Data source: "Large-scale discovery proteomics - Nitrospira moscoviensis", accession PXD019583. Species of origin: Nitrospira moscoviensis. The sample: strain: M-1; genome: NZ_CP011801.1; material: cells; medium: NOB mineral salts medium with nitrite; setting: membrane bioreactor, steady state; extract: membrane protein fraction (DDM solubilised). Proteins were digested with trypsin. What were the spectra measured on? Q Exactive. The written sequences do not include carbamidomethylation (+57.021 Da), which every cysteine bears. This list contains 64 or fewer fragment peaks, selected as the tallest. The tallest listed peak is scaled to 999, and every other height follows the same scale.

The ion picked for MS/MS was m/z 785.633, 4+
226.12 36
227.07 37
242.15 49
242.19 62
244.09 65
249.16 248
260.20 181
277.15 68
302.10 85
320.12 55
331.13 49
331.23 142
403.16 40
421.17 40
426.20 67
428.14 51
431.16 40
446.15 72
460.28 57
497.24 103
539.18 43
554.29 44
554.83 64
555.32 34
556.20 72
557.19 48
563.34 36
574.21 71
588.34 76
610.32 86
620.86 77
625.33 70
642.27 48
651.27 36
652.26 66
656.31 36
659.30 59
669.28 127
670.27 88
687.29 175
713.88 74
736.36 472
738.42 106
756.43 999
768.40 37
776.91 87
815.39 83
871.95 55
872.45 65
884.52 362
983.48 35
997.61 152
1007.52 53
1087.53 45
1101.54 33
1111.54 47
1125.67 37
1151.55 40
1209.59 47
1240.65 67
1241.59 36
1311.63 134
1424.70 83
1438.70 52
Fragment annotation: 249.16 -> a2 | 277.15 -> b2 | 426.20 -> y6(2+) | 656.31 -> y10-18(2+) | 736.36 -> y5 | 871.95 -> y14(2+) | 872.45 -> y14(2+) iso1 | 1087.53 -> y18(2+) | 1101.54 -> y8 | 1151.55 -> y19(2+) | 1311.63 -> y10-18
Peptide call: LYEDGFIQTQSDGLSRLDIHDPWFMR (90%)
Mods: none | Theoretical neutral mass: 3138.4869 Da | Explained intensity: 21% | Cleavages seen: 7 of 25 | Protein: Putative TonB-dependent receptor (NITMOv2_0554, A0A0K2G7T3) | Protein positions: 197-222 | Species: Nitrospira moscoviensis